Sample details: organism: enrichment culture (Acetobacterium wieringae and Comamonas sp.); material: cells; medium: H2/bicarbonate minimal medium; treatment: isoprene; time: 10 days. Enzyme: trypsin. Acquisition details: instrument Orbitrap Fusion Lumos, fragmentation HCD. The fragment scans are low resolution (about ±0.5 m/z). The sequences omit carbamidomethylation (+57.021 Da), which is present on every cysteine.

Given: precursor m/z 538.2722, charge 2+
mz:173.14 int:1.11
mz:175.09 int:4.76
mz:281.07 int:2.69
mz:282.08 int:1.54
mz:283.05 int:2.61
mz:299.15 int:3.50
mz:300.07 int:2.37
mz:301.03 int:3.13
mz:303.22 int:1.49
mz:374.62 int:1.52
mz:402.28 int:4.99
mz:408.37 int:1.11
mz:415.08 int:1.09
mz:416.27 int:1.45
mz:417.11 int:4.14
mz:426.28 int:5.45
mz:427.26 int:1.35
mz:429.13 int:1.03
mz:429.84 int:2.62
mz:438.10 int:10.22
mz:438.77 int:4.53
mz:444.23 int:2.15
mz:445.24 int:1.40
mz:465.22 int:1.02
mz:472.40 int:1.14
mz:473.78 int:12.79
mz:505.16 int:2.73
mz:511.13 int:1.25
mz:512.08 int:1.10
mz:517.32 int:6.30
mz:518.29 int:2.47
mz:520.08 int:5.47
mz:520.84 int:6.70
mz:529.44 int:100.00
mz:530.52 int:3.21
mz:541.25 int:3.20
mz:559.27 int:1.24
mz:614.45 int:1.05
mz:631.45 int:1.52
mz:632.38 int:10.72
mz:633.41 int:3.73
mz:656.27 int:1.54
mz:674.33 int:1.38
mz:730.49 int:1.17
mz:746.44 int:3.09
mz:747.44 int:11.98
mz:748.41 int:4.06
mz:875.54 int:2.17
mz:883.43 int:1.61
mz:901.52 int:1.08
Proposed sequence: EAKDN[+0.9840]DVKR
ID confidence: near certain, 99%
Competing matches: none found
Modifications: deamidation on N5
Calculated monoisotopic mass: 1074.5306 Da
Precursor error: -0.7 ppm
Share of listed intensity explained: 72%
Cleavages seen: 8 of 8
Order not fixed by the main ion series: none
Identified fragments: {"175.09": "y1+", "303.22": "y2+", "402.28": "y3+", "517.32": "y4+", "632.38": "y5+", "747.44": "y6+", "875.54": "y7+", "438.10": "y7++", "473.78": "y8++", "444.23": "b4+", "559.27": "b5+", "426.28": "b4-H2O+", "541.25": "b5-H2O+", "529.44": "parent-H2O++", "518.29": "y4+ isotope", "633.41": "y5+ isotope", "748.41": "y6+ isotope"}